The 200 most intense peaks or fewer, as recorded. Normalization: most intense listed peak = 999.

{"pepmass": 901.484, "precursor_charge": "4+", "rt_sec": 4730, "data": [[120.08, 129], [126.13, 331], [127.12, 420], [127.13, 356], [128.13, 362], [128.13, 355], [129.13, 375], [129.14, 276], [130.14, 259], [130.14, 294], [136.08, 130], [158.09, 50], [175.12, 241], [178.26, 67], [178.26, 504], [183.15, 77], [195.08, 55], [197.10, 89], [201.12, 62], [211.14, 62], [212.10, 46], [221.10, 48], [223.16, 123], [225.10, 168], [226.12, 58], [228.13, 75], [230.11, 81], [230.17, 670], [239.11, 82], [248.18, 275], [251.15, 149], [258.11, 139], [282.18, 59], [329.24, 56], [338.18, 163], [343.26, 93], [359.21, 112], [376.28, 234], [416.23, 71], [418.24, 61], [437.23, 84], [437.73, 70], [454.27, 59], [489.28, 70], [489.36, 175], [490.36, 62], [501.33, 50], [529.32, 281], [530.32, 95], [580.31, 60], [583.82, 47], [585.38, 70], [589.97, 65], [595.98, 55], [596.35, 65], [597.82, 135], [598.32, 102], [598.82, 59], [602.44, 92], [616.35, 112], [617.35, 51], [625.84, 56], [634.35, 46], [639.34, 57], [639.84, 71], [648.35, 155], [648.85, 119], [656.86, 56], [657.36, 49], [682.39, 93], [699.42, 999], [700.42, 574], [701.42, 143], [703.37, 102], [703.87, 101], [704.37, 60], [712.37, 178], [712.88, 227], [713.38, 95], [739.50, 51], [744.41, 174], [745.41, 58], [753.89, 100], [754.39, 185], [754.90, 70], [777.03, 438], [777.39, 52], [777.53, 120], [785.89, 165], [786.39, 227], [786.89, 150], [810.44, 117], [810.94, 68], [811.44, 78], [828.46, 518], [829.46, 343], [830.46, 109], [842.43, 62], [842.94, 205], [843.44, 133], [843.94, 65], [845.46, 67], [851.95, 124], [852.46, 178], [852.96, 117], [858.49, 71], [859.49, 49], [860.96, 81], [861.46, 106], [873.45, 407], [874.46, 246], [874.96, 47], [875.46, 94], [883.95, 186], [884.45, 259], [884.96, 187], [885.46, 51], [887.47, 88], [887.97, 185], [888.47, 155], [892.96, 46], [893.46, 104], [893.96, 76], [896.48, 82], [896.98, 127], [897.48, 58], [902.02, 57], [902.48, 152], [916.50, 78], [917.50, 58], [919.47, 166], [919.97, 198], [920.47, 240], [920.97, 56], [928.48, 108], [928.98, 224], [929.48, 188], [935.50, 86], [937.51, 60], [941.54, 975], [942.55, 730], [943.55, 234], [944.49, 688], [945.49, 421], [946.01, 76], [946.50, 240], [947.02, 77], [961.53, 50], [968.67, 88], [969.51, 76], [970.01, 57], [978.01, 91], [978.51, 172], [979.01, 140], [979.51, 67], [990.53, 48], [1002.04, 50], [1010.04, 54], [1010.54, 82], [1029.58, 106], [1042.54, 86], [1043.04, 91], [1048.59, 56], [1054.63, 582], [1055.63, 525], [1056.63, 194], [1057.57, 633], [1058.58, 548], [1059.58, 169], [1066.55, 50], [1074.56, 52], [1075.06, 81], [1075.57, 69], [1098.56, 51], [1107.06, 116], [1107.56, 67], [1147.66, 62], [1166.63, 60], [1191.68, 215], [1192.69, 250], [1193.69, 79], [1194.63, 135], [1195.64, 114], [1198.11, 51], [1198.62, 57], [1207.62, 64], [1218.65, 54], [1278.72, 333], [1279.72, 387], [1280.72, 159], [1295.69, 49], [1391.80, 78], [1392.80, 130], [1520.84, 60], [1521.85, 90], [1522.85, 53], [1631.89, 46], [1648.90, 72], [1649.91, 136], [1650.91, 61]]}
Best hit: [TMT6plex]-EGISQEALHTQM[Oxidation]LTAVQEISHLIEPLATAAR 99%
Calculated mass: 3601.8977 Da
Share of listed intensity explained: 76%
Backbone bonds with an ion: 27 of 30
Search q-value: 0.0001
Source protein: Talin 1 (Tln1, A0A8C2QN44)
Location: 1691-1721
Annotated peaks: 175.12 [y1 +R], 418.24 [y4 +TAA], 489.28 [y5 +A], 699.42 [y7 +PL], 828.46 [y8 +E], 941.54 [y9 +I], 1054.63 [y10 +L], 1191.68 [y11 +H], 596.35 [y11++], 1278.72 [y12 +S], 1391.80 [y13 +I], 1520.84 [y14 +E], 1648.90 [y15 +Q], 359.21 [b1 +[TMT6plex]-E], 416.23 [b2 +G], 529.32 [b3 +I], 616.35 [b4 +S], 744.41 [b5 +Q], 873.45 [b6 +E], 944.49 [b7 +A], 1057.57 [b8 +L], 1194.63 [b9 +H], 597.82 [b9++], 1295.69 [b10 +T], 648.35 [b10++], 712.37 [b11++ +Q], 785.89 [b12++ +M[Oxidation]], 842.43 [b13++ +L], 892.96 [b14++ +T], 928.48 [b15++ +A], 978.01 [b16++ +V], 158.09 [y1-NH3], 682.39 [y7-NH3], 810.44 [y8-H2O], 1631.89 [y15-NH3], 639.34 [b10-H2O++], 703.37 [b11-H2O++], 777.39 [b12-NH3++], 883.95 [b14-H2O++], 919.47 [b15-H2O++], 1198.11 [b20-NH3++], 501.33 [a3], 845.46 [a6], 916.50 [a7], 1029.58 [a8], 896.98 [parent-H2O++++], 183.15 [int. PL-CO], 197.10 [int. SH-CO], 201.12 [int. IS], 211.14 [int. PL], 212.10 [int. TQ-H2O], 221.10 [int. HT-H2O], 223.16 [int. LH-CO], 225.10 [int. SH], 228.13 [int. VQ], 230.11 [int. TQ], 239.11 [int. HT], 251.15 [int. LH], 258.11 [int. QE], 282.18 [int. PLA], 338.18 [int. ISH], 454.27 [int. PLATA], 230.17 [tag ion], 126.13 [reporter ion], 127.12 [reporter ion], 127.13 [reporter ion], 128.13 [reporter ion], 128.13 [reporter ion], 129.13 [reporter ion], 129.14 [reporter ion], 130.14 [reporter ion], 130.14 [reporter ion], 530.32 [b3 iso1], 598.32 [b9++ iso1], 598.82 [b9++ iso2], 617.35 [b4 iso1], 639.84 [b10-H2O++ iso1], 648.85 [b10++ iso1], 700.42 [y7 iso1], 701.42 [y7 iso2], 703.87 [b11-H2O++ iso1], 704.37 [b11-H2O++ iso2], 712.88 [b11++ iso1], 713.38 [b11++ iso2], 745.41 [b5 iso1], 786.39 [b12++ iso1], 786.89 [b12++ iso2], 811.44 [y8-H2O iso1], 829.46 [y8 iso1], 830.46 [y8 iso2], 874.46 [b6 iso1], 875.46 [b6 iso2], 884.45 [b14-H2O++ iso1], 884.96 [b14-H2O++ iso2], 885.46 [b14-H2O++ iso3], 917.50 [a7 iso1], 919.97 [b15-H2O++ iso1], 920.47 [b15-H2O++ iso2], 920.97 [b15-H2O++ iso3], 928.98 [b15++ iso1], 929.48 [b15++ iso2], 942.55 [y9 iso1], 943.55 [y9 iso2], 945.49 [b7 iso1], 946.50 [b7 iso2], 978.51 [b16++ iso1], 979.01 [b16++ iso2], 979.51 [b16++ iso3], 1055.63 [y10 iso1], 1056.63 [y10 iso2], 1058.58 [b8 iso1], 1059.58 [b8 iso2], 1192.69 [y11 iso1], 1193.69 [y11 iso2], 1195.64 [b9 iso1], 1198.62 [b20-NH3++ iso1], 1279.72 [y12 iso1], 1280.72 [y12 iso2], 1392.80 [y13 iso1], 1521.85 [y14 iso1], 1522.85 [y14 iso2], 1649.91 [y15 iso1], 1650.91 [y15 iso2]

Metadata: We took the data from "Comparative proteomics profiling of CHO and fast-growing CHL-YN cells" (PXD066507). Species sampled: Cricetulus griseus. Sample details: tmt channels: CHO-K1-IgG cells, CHL-YN-IgG cells, lung tissue (triplicates); fraction: 24. The digesting enzyme was trypsin. The peptide ions were fragmented by HCD; the mass spectrometer was Orbitrap Fusion Lumos.